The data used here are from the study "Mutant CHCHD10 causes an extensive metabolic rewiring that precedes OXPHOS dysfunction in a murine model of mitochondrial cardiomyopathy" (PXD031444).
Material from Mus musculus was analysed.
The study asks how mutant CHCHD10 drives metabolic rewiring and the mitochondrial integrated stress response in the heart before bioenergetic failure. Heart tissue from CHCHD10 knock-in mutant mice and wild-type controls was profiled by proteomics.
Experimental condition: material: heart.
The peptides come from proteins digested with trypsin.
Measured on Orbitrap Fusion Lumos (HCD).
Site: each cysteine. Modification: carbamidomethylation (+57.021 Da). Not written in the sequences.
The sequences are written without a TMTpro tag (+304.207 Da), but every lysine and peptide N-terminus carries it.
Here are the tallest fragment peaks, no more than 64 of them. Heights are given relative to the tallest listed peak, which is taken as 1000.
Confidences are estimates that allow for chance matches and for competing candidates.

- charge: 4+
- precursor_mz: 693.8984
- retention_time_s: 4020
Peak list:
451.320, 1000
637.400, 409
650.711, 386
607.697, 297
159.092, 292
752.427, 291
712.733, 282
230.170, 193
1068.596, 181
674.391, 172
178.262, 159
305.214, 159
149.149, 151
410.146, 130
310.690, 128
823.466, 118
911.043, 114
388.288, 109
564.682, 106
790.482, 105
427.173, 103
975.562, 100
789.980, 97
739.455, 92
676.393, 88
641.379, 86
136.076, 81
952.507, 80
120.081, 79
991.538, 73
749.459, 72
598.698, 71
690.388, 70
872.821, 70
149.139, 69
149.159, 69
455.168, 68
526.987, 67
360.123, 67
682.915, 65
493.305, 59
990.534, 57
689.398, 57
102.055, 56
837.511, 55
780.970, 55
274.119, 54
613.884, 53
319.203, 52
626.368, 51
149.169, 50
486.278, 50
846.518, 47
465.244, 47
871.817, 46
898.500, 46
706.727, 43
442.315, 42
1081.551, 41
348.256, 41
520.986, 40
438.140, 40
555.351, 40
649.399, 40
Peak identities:
y1 451.320
y2 637.400
y2^2 319.203
y3 752.427
y4 823.466
y5 952.507
y6 1081.551
b3 690.388
b5^2 626.368
b6^2 682.915
b7^2 739.455
b7^3 493.305
b8^2 789.980
b8^3 526.987
b9^2 846.518
b9^3 564.682
b10^2 911.043
b10^3 607.697
b11^2 975.562
b11^3 650.711
b12^3 674.391
b13^2 1068.596
b13^3 712.733
y2-NH3^2 310.690
b8-H2O^2 780.970
b9-H2O^2 837.511
p-H2O^4 689.398
immonium E 102.055
immonium W 159.092
cleaved tag 305.214
b8^2+i 790.482
Peptide: RNDKELLTLEEADWK - very strong
PTMs: only the fixed ones | Elemental formula: C105[13C]21H205N25[15N]6O37 | Calculated mass: 2771.5639 Da | Precursor mass error: +0.2 ppm | Explained intensity: 68% | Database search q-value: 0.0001 | From protein: Phosphatidylinositol-glycan-specific phospholipase D (Gpld1, O70362) | Residues: 551-565 | Organism: Mus musculus | Precursor neutral mass: 2771.564 Da